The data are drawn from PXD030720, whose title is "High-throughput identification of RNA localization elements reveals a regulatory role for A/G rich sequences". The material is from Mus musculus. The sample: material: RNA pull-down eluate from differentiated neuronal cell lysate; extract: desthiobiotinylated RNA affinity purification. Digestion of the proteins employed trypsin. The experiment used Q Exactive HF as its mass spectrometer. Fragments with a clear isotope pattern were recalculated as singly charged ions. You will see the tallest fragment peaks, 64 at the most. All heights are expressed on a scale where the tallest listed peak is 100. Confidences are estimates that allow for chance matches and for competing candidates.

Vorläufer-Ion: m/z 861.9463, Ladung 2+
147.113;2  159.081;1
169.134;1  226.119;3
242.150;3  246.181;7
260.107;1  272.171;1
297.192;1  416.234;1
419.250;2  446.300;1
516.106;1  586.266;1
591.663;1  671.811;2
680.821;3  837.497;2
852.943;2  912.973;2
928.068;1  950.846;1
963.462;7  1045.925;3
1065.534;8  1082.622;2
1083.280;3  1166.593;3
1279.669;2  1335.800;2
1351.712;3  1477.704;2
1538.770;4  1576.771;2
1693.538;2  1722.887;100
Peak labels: y(1) (147.11), y(2) (246.18), y(4) (446.30), y(9) (1065.53), y(10) (1166.59), y(11) (1279.67), y(14) (1538.77), b(3) (242.15), b(10) (963.46), b(14) (1477.70), b(15) (1576.77), parent-H2O 2+ (852.94), parent (1722.89), internal AGM (260.11)
Proposed peptides: {"LAGMALTPADWQTVVK with a sodium ion in place of a proton (+21.982 Da); the site is not settled": "good, 90%"}